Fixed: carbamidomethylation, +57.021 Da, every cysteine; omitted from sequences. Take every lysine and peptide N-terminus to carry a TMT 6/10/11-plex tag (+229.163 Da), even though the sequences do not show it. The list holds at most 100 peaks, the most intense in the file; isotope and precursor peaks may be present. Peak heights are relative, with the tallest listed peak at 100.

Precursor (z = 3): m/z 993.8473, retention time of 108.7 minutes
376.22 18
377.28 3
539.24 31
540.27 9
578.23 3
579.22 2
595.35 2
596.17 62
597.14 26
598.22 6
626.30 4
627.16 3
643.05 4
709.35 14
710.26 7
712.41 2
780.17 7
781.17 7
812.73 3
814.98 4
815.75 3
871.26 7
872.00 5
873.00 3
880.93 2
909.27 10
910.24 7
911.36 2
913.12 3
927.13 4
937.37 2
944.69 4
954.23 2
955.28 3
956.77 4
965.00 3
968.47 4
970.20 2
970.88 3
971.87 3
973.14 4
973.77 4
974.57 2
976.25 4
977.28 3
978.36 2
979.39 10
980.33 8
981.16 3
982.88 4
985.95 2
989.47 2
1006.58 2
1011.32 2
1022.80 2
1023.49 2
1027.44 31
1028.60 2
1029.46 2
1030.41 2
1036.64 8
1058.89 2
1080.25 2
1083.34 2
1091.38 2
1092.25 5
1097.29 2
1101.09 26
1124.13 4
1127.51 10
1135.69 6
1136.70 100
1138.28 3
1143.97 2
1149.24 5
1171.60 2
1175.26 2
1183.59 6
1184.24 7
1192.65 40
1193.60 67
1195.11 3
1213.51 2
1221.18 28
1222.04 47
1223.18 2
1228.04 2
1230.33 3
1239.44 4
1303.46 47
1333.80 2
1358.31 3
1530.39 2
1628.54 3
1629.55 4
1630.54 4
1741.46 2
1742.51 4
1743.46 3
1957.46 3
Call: GPELGPETSMEGDVLDTLEALGYK
Confidence: 0.99
Other contenders: none in contention
Mods: only the fixed ones | Elemental formula: C125[13C]8H213N27[15N]2O45S | Error: +0.0 ppm | Backbone bonds with an ion: 9 of 23 | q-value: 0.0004 | From protein: Protein FAM98B (Fam98b, Q80VD1) | Location: 3-26 | Order not fixed by the main ion series: G1-L4, G5-S9, M10-V14, D16-T17, L18-A20
Fragment ions:
m/z 376.22: y1
m/z 539.24: y2
m/z 596.17: y3
m/z 709.35: y4
m/z 626.30: b4
m/z 1097.29: b9
m/z 1628.54: b14
m/z 871.26: b15^2
m/z 979.39: b17^2
m/z 1192.65: b21^2
m/z 1221.18: b22^2
m/z 578.23: y3-H2O
m/z 909.27: y6 or b7
m/z 1127.51: b20-NH3^2 or b20-H2O^2
m/z 377.28: y1 iso1
m/z 540.27: y2 iso1
m/z 597.14: y3 iso1
m/z 710.26: y4 iso1
m/z 1629.55: b14 iso1

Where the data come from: The biological material was derived from Mus musculus. Digested with trypsin. Note that fragmentation was by CID. Fragments were measured at unit resolution, so match them within 0.5 m/z.